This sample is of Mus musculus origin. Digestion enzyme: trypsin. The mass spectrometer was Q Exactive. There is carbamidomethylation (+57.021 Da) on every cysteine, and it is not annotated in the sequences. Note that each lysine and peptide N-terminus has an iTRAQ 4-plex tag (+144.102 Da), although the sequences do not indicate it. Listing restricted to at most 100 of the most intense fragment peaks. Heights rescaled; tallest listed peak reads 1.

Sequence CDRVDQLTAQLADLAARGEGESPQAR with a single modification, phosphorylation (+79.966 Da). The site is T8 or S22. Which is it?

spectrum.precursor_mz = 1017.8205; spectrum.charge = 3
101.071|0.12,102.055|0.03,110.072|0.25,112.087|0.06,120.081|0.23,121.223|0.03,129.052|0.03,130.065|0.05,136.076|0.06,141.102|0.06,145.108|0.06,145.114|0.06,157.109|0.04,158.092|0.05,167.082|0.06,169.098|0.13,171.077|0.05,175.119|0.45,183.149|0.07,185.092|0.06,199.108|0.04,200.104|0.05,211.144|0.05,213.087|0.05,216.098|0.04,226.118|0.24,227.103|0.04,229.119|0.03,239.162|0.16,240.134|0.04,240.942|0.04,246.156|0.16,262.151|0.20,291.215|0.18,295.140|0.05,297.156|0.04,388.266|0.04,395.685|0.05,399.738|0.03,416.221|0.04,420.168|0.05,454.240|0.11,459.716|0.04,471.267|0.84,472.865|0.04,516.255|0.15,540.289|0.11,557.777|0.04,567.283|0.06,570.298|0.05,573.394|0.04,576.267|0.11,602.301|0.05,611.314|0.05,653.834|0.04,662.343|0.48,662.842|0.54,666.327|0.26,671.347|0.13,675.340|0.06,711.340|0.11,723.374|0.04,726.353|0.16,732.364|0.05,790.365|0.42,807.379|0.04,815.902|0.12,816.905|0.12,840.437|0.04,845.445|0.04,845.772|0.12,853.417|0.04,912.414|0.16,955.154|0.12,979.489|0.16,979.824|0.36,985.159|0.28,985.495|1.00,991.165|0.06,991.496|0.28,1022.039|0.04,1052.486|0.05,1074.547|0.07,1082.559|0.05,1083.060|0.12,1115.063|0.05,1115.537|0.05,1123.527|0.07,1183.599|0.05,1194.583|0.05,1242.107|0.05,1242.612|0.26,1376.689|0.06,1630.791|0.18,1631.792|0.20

S22 accounts for b(10)++ at 666.327, b(13)++ at 815.902 and b(13)+ at 1630.791, which T8 cannot do. Position of the modification: S22. Written out: CDRVDQLTAQLADLAARGEGES(+79.97)PQAR.

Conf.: 99%
Interpreted peaks: 471.267 y(4)+; 662.842 y(13)-H3PO4++ isotope; 662.343 y(13)-H3PO4++; 175.119 y(1)+; 790.365 b(5)+; 985.159 precursor-H3PO4+++; 666.327 b(10)++; 1631.792 b(13)+ isotope; 1630.791 b(13)+; 726.353 y(7)-H3PO4+; 246.156 y(2)+; 912.414 y(9)-H3PO4+; 516.255 b(7)++; 101.071 Q immonium; 1083.060 y(21)-H3PO4++ isotope; 815.902 b(13)++; 711.340 y(13)++; 540.289 y(5)-H3PO4+; 454.240 y(4)-NH3+; 576.267 b(3)+; 145.108 tag ion; 675.340 b(4)+; 112.087 R-NH3 immonium; 395.685 b(5)++; 602.301 b(9)++; 158.092 y(1)-NH3+; 1242.107 b(22)-H3PO4++; 1082.559 y(21)-H3PO4++; 1115.537 b(8)-NH3+; 420.168 b(2)+; 807.379 b(13)-NH3++; 557.777 b(8)-H2O++; 459.716 b(6)++; 297.156 PQA internal; 157.109 y(1)-H2O+; 102.055 E immonium